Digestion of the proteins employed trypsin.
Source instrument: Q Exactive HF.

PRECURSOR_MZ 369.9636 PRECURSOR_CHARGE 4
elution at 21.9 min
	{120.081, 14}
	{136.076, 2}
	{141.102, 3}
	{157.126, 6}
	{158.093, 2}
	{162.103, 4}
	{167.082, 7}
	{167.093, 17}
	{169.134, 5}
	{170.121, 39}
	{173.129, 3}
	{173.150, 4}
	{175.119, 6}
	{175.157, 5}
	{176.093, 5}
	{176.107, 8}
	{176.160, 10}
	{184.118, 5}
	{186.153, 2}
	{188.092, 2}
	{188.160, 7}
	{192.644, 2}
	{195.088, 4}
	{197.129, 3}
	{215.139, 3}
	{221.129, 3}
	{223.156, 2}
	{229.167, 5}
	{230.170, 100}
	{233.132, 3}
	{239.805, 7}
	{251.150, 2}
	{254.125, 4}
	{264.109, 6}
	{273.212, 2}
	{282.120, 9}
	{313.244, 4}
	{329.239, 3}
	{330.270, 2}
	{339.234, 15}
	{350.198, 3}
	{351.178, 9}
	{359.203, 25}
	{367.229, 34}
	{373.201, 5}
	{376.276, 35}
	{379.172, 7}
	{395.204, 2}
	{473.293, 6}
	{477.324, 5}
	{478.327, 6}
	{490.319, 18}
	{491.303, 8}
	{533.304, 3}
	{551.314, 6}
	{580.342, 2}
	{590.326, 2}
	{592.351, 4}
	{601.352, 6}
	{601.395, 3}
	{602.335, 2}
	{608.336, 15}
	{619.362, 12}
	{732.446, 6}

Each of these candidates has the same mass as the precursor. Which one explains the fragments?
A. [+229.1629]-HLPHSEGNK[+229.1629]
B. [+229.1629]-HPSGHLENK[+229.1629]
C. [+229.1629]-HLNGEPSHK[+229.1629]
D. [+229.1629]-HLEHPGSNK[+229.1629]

Option: B; peptide: [+229.1629]-HPSGHLENK[+229.1629].

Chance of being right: 99%
Peak annotations: 230.170 -> cleaved tag, 376.276 -> y1, 367.229 -> b1, 490.319 -> y2, 339.234 -> a1, 608.336 -> b4, 619.362 -> y3, 282.120 -> int SGH, 379.172 -> int PSGH, 551.314 -> b3, 473.293 -> y2-17, 601.352 -> y3-18, 732.446 -> y4, 264.109 -> int SGH-18, 184.118 -> b1^2, 373.201 -> b5^2, 533.304 -> b3-18, 602.335 -> y3-17, 395.204 -> int SGHL, 590.326 -> b4-18, 580.342 -> a4